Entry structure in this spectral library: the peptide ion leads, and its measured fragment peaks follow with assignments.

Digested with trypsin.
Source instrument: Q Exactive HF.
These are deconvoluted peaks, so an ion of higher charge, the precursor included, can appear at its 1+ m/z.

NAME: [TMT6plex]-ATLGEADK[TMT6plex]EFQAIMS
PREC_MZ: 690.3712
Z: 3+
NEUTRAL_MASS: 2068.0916
120.081[40] = F immonium
136.076[13]
159.092[5]
169.134[5]
173.150[5]
175.119[7]
187.071[5]
188.160[6]
200.103[4]
213.862[35]
213.868[4]
215.139[4]
226.082[4]
230.170[100] = cleaved tag
231.113[4]
237.090[7] = y2
240.098[6]
248.181[21]
273.212[4] = a1
276.134[5]
301.207[19] = b1
303.868[4]
311.135[5]
343.255[6]
375.272[4]
376.276[45]
402.255[17] = b2
414.291[7]
462.227[5]
464.270[7]
473.292[7]
487.307[10]
487.343[4] = a3
489.359[4]
499.344[6]
515.318[4]
515.339[20] = b3
527.377[4]
572.360[15] = b4
572.398[9]
577.354[12]
621.363[11]
622.866[37] = b8^2
628.403[13]
660.425[7]
673.389[17]
678.387[5] = b9-18^2
687.387[57] = b9^2
701.402[25] = b5
737.917[5]
746.924[15]
756.445[7]
757.446[20]
760.921[15] = b10^2
762.433[5] = int. K[TMT6plex]EFQ
769.434[8]
810.955[25]
824.951[53] = b11^2
828.478[4]
846.469[5]
860.469[13] = b12^2
887.470[14] = b7
948.494[5]
1219.647[4]
Estimated confidence: 99%